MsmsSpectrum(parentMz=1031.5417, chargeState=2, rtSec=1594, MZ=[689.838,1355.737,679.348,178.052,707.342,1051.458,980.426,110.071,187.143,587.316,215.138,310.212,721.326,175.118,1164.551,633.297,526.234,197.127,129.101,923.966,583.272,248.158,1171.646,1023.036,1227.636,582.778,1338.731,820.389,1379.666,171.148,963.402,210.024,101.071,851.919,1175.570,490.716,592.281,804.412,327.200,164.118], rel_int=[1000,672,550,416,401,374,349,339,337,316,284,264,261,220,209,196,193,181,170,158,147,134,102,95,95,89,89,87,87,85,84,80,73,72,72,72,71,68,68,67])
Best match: VVQEGGHPASGRPQLMGITK
Reliability: good, 90%
Next best: n/a
Formula: C88H148N28O27S
Calculated monoisotopic mass: 2061.0789 Da
Error: -4.9 ppm
Intensity explained: 32%
Bond coverage: 3 of 19
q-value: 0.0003
Species: Streptomyces coelicolor
Neutral mass: 2061.069 Da
Peak labels:
- 1355.737: y13
- 679.348: a7
- 707.342: b7
- 110.071: Imm-H
- 129.101: y1-H2O
- 923.966: y18-NH3^2
- 248.158: y2
- 1023.036: precursor-NH3^2
- 171.148: a2
- 101.071: Imm-Q
- 327.200: b3

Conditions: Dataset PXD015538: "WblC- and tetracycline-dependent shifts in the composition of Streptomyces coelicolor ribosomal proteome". Source organism: Streptomyces coelicolor A3(2). Sample details: strain: A3(2); material: 70S ribosome fraction; genotype: wild type; treatment: untreated. Peptides were produced with trypsin as the protease. Precursors were fragmented using HCD; instrument: Q Exactive.